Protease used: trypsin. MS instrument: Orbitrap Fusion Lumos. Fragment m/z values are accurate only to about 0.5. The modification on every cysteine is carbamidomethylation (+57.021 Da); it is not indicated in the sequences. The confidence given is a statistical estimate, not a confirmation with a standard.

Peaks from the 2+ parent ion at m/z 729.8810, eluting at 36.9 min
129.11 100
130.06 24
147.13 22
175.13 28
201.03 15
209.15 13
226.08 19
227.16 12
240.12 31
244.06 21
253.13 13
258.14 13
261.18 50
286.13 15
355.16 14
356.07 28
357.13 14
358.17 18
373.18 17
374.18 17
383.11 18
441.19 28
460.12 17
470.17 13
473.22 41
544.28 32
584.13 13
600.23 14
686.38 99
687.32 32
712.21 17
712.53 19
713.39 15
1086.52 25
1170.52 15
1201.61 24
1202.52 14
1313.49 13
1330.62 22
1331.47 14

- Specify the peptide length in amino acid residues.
  Its length is 12 residues.

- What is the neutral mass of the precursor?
  1457.747 Da, calculated as (m/z − 1.00728) × 2.

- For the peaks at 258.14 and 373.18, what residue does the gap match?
  The residue matching the gap of 115.04 is aspartate (D), residue mass 115.03.

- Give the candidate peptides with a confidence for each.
  KEDNELREALNK
Estimated probability: 0.99

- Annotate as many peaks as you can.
  147.13 = y1 | 261.18 = y2 | 374.18 = y3 | 1086.52 = y9 | 544.28 = y9++ | 1201.61 = y10 | 1330.62 = y11 | 258.14 = b2 | 373.18 = b3 | 129.11 = y1-H2O | 244.06 = y2-NH3 | 240.12 = b2-H2O | 355.16 = b3-H2O | 356.07 = b3-NH3 | 470.17 = b4-NH3 | 1202.52 = y10 iso1 | 1331.47 = y11 iso1

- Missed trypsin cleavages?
  2 skipped, after K1 and R7.

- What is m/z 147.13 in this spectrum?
  m/z 147.13 is labelled y1, which refers to the last residue (K), charge 1+.

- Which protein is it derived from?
  Histidine-binding periplasmic protein (hisJ, P0AEU2), residues 223 to 234.

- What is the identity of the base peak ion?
  The peak at m/z 129.11 is y1-H2O: the last residue (K), charge 1+ after loss of water.